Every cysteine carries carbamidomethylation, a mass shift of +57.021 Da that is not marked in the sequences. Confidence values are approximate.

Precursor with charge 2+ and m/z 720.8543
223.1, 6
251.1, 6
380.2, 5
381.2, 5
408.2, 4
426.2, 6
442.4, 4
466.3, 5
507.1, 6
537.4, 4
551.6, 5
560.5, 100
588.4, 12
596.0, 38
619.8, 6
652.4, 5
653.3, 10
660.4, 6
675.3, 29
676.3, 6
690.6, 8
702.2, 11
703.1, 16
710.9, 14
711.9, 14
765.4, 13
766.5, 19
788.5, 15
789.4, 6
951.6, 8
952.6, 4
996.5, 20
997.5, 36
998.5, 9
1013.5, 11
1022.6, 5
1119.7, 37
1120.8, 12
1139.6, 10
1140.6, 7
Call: SYAPAYLSPEASGK [very high]
Elemental formula: C65H97N15O22 | Theoretical neutral mass: 1439.6933 Da | Error: +0.5 ppm | Backbone bonds with an ion: 7 of 13 | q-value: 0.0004 | Protein: Uncharacterized protein (D5086_001739, A0ACC4D0Z1) | Order not shown by the fragments: S1-Y2, P9-K14
Peak identities:
y_6+	588.4
y_7+	675.3
y_8+	788.5
y_9+	951.6
y_10+	1022.6
y_11+	1119.7
y_11++	560.5
y_12++	596.0
b_2+	251.1
b_6+	653.3
b_7+	766.5
a_2+	223.1
y_7+ M+1	676.3
y_8+ M+1	789.4
y_9+ M+1	952.6
y_11+ M+1	1120.8

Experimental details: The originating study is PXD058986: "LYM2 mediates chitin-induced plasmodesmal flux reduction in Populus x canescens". The sample comes from Populus tremula x Populus alba. Conditions of this sample: strain: INRA 717-1B4; material: leaf; extract: chitin bead affinity pull-down, SDS-PAGE gel slice in-gel tryptic digest. Peptides were generated by digestion with trypsin. The experiment used LTQ Orbitrap Velos as its mass spectrometer. MS2 resolution: low (0.5 m/z tolerance).